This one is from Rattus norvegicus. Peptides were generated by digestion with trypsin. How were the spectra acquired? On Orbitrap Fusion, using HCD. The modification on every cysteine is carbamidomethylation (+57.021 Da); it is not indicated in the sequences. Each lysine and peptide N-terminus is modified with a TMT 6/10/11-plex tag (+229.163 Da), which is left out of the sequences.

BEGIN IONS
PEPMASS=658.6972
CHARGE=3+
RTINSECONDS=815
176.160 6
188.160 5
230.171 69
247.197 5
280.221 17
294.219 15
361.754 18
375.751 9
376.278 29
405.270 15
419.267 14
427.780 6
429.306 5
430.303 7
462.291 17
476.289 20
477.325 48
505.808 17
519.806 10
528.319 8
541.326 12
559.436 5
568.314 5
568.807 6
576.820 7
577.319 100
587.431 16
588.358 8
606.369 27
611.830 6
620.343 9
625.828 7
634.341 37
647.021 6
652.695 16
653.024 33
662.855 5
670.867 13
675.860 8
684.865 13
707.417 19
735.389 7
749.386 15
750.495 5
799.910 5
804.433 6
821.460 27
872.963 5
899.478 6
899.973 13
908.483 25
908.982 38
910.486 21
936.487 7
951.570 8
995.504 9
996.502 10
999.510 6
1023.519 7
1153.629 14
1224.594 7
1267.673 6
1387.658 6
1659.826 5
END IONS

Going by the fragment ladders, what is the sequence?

Given a precursor m/z of 658.6972 and a charge of 3+, the neutral mass equals 1973.070 Da.

y series | from C-terminus | start H2O + H+ (19.018):
y1 376.278: +357.260 = K(+229.16)
y2 477.325: +101.047 = T
y3 606.369: +129.044 = E
y4 707.417: +101.048 = T
y5 821.460: +114.043 = N
y6 936.487: +115.027 = D
y7 1023.519: +87.032 = S
y9 1224.594: +201.075 = a gap that could be N + S
y10 1387.658: +163.064 = Y
Going from the last y ion to the whole peptide (MH+): 586.42 = K(+229.16) with the terminal +229.16

b series read N-terminus first; origin at a proton (1.007):
b1 587.431: +586.424 = K(+229.16) with the terminal +229.16
b2 750.495: +163.064 = Y
b4 951.570: +201.075 = a gap that could be N + S
b6 1153.629: +202.059 = a gap that could be A + M, or D + S
b7 1267.673: +114.044 = N

These singly charged ions give only part of the sequence: KY[gap 201.075]SDNTETK.

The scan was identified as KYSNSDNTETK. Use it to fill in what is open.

Gap 201.075 -> SN (201.075)
Calculated mass 1973.067 Da; observed 1973.070 Da.

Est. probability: 99%
Ions assigned: 577.319 b6 2+ | 230.171 whole tag | 477.325 y2 | 634.341 b7 2+ | 653.024 precursor-NH3 3+ | 376.278 y1 | 606.369 y3 | 821.460 y5 | 476.289 b4 2+ | 707.417 y4 | 587.431 b1 | 652.695 precursor-H2O 3+ | 749.386 b9 2+ | 294.219 b1 2+ | 1153.629 b6 | 419.267 b3 2+ | 684.865 b8 2+ | 519.806 b5 2+ | 375.751 b2 2+ | 588.358 y3-H2O | 675.860 b8-H2O 2+ | 951.570 b4 | 625.828 b7-NH3 2+ | 936.487 y6 | 1224.594 y9 | 1023.519 y7 | 1387.658 y10 | 1267.673 b7 | 804.433 y5-NH3 | 568.807 b6-NH3 2+ | 799.910 b10 2+ | 568.314 b6-H2O 2+ | 559.436 a1 | 750.495 b2